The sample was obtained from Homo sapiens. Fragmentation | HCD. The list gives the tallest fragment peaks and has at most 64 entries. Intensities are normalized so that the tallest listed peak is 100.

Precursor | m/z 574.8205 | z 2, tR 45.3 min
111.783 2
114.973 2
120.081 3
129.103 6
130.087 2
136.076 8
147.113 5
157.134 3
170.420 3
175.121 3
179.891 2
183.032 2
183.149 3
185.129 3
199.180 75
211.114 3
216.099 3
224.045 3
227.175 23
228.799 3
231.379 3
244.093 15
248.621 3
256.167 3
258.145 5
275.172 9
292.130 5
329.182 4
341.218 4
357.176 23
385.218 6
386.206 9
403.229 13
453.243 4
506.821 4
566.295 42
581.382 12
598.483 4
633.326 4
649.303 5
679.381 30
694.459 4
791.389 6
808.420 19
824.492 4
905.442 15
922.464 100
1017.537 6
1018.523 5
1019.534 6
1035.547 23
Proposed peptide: ILNELYQQK, confident
Formula: C52H85N13O16 | Calculated monoisotopic mass: 1147.6237 Da | Precursor mass error: +2.4 ppm | Bonds covered: 8 of 8 | Protein's organism: Homo sapiens | Observed mass: 1147.626 Da | Residues whose order the peaks leave open: none
Fragment assignments:
129.10	y1-H2O
130.09	y1-NH3
136.08	Imm-Y
147.11	y1
199.18	a2
216.10	int. NE-CO
227.18	b2
244.09	int. NE
258.15	y2-NH3
275.17	y2
292.13	int. YQ
341.22	b3
357.18	int. LNE
385.22	y3-H2O
386.21	y3-NH3
403.23	y3
566.30	y4
679.38	y5
791.39	y6-NH3
808.42	y6
905.44	y7-NH3
922.46	y7
1017.54	y8-H2O
1018.52	y8-NH3
1019.53	y8-NH3 isotope
1035.55	y8